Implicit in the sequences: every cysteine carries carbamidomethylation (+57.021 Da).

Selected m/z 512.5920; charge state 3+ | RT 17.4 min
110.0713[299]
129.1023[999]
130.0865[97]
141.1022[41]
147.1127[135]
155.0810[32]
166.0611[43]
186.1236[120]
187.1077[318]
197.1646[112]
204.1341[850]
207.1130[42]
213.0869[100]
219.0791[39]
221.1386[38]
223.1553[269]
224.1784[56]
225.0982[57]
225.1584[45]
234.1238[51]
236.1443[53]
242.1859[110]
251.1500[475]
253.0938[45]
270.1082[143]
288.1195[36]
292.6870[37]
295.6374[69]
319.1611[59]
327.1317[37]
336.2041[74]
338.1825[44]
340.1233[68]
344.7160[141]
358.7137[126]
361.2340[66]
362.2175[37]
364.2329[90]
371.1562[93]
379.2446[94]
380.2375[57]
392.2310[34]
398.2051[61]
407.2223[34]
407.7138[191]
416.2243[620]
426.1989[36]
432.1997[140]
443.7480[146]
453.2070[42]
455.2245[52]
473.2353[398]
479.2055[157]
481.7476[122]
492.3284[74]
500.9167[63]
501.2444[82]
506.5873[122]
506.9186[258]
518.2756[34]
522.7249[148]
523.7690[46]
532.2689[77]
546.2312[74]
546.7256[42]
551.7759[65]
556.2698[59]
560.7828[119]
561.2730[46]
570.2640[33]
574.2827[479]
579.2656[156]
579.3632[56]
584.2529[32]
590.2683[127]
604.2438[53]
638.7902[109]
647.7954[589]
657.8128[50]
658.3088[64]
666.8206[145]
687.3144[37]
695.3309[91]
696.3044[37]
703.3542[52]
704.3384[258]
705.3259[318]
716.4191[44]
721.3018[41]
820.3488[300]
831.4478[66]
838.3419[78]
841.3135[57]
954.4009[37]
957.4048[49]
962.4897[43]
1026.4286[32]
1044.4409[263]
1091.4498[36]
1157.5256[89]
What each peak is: y1 147.11 | y2 204.13 | y3 319.16 | y5 473.24 | y6 574.28 | y7 705.33 | y8 820.35 | y9 957.40 | y9++ 479.21 | y10 1044.44 | y10++ 522.72 | y11 1157.53 | y11++ 579.27 | y12++ 647.80 | y12+++ 432.20 | y13++ 704.34 | b2 242.19 | b3 379.24 | b4 492.33 | b5 579.36 | b6 716.42 | b6++ 358.71 | b7 831.45 | b7++ 416.22 | b8 962.49 | b8++ 481.75 | b9++ 532.27 | b10++ 560.78 | b12++ 666.82 | b13++ 695.33 | y1-H2O 129.10 | y1-NH3 130.09 | y2-H2O 186.12 | y2-NH3 187.11 | y4-H2O 398.21 | y5-H2O 455.22 | y6-H2O 556.27 | y7-H2O 687.31 | y10-H2O 1026.43 | y11-H2O++ 570.26 | y12-H2O++ 638.79 | b2-H2O 224.18 | b2-NH3 225.16 | b3-H2O 361.23 | b3-NH3 362.22 | b7-H2O++ 407.22 | b7-NH3++ 407.71 | b10-H2O++ 551.78 | b12-H2O++ 657.81 | b12-NH3++ 658.31 | prec-H2O+++ 506.59 | prec-NH3+++ 506.92 | GP internal 155.08 | PD internal 213.09 | LH-CO internal 223.16 | SH internal 225.10 | LH internal 251.15 | HD internal 253.09 | GPD internal 270.11 | GPDG internal 327.13 | HIS internal 338.18 | SHD internal 340.12 | LHI internal 364.23 | TGPD internal 371.16 | ISHD internal 453.21 | H immonium 110.07
Suggested sequence: KLHISHDMTGPDGK
Confidence: very strong, 99%
Modifications: none; Molecular formula: C65H106N20O21S; Precursor error: -1.3 ppm; Intensity explained: 85%; Measured neutral mass: 1534.754 Da

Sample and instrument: Ion dissociation was performed by HCD. The sample consists of synthetic peptides.